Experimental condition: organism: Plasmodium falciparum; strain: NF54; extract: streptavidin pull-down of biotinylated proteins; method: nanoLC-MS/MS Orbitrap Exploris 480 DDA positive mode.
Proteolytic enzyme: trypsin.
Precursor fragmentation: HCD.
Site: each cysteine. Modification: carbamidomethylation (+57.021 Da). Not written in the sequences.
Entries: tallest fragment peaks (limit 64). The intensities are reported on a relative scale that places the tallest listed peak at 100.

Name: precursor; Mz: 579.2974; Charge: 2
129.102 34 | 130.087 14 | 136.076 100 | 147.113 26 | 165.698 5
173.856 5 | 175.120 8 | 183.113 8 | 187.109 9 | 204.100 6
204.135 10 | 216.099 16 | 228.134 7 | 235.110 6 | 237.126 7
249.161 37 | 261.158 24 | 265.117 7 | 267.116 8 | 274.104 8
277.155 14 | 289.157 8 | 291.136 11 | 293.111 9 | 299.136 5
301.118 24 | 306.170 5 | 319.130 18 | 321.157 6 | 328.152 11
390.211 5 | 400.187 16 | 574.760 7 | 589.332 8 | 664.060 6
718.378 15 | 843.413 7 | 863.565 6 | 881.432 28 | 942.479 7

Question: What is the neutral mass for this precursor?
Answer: 1156.580 Da [(m/z − 1.00728) × 2].

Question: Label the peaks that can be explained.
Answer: {"y1": 147.11, "y2": 261.16, "y5": 589.33, "y6": 718.38, "y7": 881.43, "b2": 277.16, "y1-H2O": 129.10, "y1-NH3": 130.09, "a2": 249.16, "int(SQ)": 216.10, "int(IN)": 228.13, "immonium Y": 136.08}

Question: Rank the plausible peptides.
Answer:
* LYYESQINK: 99%

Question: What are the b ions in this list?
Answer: b2.

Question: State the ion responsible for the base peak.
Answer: Assignment for m/z 136.076: immonium Y, i.e. the immonium ion of tyrosine.